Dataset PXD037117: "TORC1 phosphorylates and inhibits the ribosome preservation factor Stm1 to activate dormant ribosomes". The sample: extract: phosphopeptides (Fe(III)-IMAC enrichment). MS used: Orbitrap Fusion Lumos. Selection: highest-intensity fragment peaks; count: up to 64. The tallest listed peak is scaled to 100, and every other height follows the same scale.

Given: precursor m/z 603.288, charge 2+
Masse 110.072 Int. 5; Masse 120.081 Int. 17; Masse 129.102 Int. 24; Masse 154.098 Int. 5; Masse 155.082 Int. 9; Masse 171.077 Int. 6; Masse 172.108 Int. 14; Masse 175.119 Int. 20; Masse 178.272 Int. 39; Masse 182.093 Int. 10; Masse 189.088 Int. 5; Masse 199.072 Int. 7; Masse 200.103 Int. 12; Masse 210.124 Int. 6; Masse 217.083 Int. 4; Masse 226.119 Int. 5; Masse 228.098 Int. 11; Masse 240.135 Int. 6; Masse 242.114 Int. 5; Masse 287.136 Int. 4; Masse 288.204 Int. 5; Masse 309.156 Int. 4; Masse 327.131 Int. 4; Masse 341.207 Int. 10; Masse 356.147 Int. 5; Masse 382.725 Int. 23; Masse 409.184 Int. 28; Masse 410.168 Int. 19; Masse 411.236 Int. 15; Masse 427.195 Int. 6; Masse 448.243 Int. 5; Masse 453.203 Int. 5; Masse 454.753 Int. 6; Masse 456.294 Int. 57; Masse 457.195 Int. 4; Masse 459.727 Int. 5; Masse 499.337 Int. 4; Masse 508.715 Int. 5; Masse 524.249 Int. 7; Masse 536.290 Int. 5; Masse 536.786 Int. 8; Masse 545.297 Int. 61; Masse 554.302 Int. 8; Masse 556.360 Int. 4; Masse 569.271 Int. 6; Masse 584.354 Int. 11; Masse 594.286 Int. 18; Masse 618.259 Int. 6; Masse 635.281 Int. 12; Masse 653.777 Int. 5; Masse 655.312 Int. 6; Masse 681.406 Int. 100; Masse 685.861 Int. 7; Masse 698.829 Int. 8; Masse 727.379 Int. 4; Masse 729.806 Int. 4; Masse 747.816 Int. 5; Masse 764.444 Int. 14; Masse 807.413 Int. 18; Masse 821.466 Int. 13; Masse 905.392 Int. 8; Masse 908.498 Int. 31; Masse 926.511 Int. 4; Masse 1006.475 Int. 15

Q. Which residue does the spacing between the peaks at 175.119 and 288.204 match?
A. Delta = 113.085; match: leucine or isoleucine (L/I) (residue mass 113.084).

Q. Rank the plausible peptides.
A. QASGT(+79.97)PQPALR [99%]

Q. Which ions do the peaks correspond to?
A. 172.108 is a2, 175.119 is y1, 182.093 is b2-H2O, 200.103 is b2, 226.119 is PQ internal, 287.136 is b3, 288.204 is y2, 327.131 is b4-NH3, 341.207 is y6++, 382.725 is y7-H3PO4++, 411.236 is y8-H3PO4++, 427.195 is b5-H3PO4, 454.753 is y9-H3PO4++, 456.294 is y4, 524.249 is b6-H3PO4, 554.302 is p-H3PO4++, 584.354 is y5, 594.286 is p-H2O++, 681.406 is y6, 764.444 is y7-H3PO4, 821.466 is y8-H3PO4, 908.498 is y9-H3PO4, 1006.475 is y9

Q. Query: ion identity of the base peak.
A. For m/z 681.406, the assignment is y6: the last 6 residues (PQPALR), charge 1+.

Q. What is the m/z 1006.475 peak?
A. The peak at m/z 1006.475 comes from y9, that is, the last 9 residues (SGTPQPALR), charge 1+.

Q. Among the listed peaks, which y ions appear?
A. y1, y2, y4, y5, y6 and y9.

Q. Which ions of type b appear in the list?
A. b2 and b3.